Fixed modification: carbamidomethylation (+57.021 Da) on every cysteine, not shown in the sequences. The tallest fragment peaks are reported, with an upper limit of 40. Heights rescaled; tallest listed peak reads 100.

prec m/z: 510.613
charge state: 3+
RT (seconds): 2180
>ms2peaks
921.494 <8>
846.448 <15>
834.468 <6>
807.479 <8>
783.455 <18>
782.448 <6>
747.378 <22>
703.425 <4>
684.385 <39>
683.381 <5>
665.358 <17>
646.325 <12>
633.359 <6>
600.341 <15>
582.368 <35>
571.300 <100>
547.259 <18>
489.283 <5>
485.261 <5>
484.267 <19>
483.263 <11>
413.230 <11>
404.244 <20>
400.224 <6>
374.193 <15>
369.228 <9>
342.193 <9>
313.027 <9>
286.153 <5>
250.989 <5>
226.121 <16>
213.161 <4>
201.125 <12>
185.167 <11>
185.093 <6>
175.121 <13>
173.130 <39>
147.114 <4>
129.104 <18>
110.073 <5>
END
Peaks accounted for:
y1+: 175.121
y3+: 413.230
y4+: 484.267
y5+: 571.300
y5++: 286.153
y6+: 684.385
y7+: 783.455
y12++: 665.358
b2+: 201.125
b6+: 600.341
b7+: 747.378
b7++: 374.193
b8+: 846.448
y12-CH4SO++: 633.359
b5-H2O+: 483.263
b7-CH4SO+: 683.381
b8-CH4SO+: 782.448
a2+: 173.130
precursor-CH4SO+++: 489.283
internal-VL-CO: 185.167
internal-VL: 213.161
internal-KDGV: 400.224
immonium H: 110.073
Proposed peptide: SIKDGVM(ox)VLSATHR [99%]
PTMs: oxidation on M7; Elemental formula: C64H112N20O21S; Intensity explained: 68%; Source protein: 5'-AMP-activated protein kinase subunit beta-1 (PRKAB1, Q9Y478); Location: 243-256; Protein's organism: Homo sapiens; Neutral mass: 1528.817 Da; Stretches of unproven order: S1-I2, K3-V6, T12-H13

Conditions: Sample origin: Homo sapiens. Fragmented using HCD.